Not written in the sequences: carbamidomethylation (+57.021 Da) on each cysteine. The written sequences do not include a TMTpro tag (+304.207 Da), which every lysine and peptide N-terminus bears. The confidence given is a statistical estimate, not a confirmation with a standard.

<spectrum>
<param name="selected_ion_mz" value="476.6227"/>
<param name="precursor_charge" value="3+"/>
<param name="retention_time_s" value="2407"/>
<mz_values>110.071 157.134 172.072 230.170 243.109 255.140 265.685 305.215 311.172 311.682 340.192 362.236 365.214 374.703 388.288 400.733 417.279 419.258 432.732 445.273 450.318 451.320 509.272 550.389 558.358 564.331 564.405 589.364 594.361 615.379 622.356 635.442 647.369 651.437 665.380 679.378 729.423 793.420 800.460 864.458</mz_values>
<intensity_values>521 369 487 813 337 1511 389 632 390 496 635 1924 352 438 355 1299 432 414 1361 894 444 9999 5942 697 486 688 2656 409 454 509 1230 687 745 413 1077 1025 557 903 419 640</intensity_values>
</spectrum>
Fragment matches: {"451.32": "y1 +K", "564.41": "y2 +I", "635.44": "y3 +A", "362.24": "b1 +G", "509.27": "b2 +M[+15.9949]", "622.36": "b3 +L", "679.38": "b4 +G", "793.42": "b5 +N", "864.46": "b6 +A", "445.27": "b2-CH4SO", "558.36": "b3-CH4SO", "615.38": "b4-CH4SO", "729.42": "b5-CH4SO", "800.46": "b6-CH4SO", "594.36": "a3", "172.07": "int GN", "243.11": "int GNA", "305.22": "whole tag"}
Top candidate: GM[+15.9949]LGNAIK
Assignment confidence: 0.99
Monoisotopic mass: 1426.8463 Da
Precursor mass error: -0.0 ppm
Matched intensity: 68%
Cleavages seen: 7 of 7
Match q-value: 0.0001
Neutral mass: 1426.846 Da
Order not shown by the fragments: none

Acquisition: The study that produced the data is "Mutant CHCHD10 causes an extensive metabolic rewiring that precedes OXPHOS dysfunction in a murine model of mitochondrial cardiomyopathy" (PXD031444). organism=Mus musculus. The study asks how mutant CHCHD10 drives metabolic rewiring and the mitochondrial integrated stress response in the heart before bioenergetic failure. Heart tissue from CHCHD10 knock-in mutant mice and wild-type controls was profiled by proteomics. Sample details: material: heart. Digest: trypsin. Tandem mass spectra were obtained on Orbitrap Fusion Lumos by means of HCD fragmentation.